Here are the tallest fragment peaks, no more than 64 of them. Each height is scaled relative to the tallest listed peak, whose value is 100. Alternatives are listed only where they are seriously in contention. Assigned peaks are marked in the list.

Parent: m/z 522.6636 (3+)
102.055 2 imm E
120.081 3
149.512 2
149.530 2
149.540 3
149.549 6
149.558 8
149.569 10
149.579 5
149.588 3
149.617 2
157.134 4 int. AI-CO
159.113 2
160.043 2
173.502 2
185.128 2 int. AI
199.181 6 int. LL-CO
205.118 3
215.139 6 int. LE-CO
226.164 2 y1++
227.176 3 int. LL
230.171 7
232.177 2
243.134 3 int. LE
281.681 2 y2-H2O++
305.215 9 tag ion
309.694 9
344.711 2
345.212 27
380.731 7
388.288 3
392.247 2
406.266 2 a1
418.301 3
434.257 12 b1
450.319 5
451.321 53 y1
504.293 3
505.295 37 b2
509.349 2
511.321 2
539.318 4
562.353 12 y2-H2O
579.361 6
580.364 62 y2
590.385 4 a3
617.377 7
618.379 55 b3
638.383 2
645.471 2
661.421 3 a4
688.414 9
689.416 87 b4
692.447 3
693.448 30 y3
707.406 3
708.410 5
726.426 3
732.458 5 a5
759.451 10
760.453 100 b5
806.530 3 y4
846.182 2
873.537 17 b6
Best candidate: [TMTpro]-EAIAALLEK[TMTpro] (confidence 0.99)
Formula: C59[13C]14H126N12[15N]4O20 | Theoretical neutral mass: 1564.9685 Da | Error: +0.3 ppm | Bond coverage: 8 of 8 | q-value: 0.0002 | Protein match: Unconventional myosin-IXb (Myo9b, Q9QY06) | Observed mass: 1564.969 Da | Order not shown by the fragments: none

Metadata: Source organism: Mus musculus. Peptides were generated by digestion with trypsin. Tandem mass spectra were obtained on Orbitrap Fusion by means of HCD fragmentation.